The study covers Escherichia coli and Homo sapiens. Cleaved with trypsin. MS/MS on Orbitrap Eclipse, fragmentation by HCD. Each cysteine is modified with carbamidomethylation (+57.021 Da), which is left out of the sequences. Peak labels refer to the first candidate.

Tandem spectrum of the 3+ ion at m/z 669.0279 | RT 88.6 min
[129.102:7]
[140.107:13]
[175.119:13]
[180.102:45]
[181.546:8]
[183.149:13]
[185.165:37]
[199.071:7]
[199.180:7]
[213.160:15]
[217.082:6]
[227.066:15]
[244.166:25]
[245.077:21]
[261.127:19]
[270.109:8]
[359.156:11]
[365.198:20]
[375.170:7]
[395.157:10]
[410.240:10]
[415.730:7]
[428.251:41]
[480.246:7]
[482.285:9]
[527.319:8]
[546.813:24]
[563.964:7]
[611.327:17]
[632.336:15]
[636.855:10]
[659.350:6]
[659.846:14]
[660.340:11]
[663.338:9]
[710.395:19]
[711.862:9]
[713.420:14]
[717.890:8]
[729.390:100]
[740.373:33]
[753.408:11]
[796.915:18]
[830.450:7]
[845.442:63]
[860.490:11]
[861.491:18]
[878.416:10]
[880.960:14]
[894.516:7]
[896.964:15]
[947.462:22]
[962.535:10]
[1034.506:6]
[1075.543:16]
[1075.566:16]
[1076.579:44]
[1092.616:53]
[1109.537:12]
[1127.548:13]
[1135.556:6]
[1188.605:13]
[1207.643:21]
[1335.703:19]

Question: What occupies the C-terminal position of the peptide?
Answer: The residue is arginine (R).

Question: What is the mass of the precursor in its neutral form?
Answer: The value is 2004.062 Da, the product of (m/z − 1.00728) and 3.

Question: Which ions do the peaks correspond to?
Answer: y1 +R at 175.119; y4 +AHV at 482.285; y5 +E at 611.327; y6 +V at 710.395; y7 +K[+56.0262] at 894.516; y9 +PT at 1092.616; y9++ at 546.813; y10 +D at 1207.643; y11 +Q at 1335.703; y12++ +V at 717.890; y13++ +A at 753.408; y16++ +GTE at 896.964; b2 +VL at 213.160; y11-H2O++ at 659.350; y11-NH3++ at 659.846; a2 at 185.165; internal-GTEA at 359.156

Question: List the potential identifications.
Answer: VLGTEAVQDPTK[+56.0262]VEAHVR
Match probability: 90%

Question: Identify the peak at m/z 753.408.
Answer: What appears at m/z 753.408 is y13++, namely the last 13 residues (AVQDPTKVEAHVR), charge 2+.

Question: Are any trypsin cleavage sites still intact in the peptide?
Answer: The peptide contains none.

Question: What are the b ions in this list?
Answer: b2.

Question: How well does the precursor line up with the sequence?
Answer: Theoretical m/z = 669.0286, thus error = -1.1 ppm.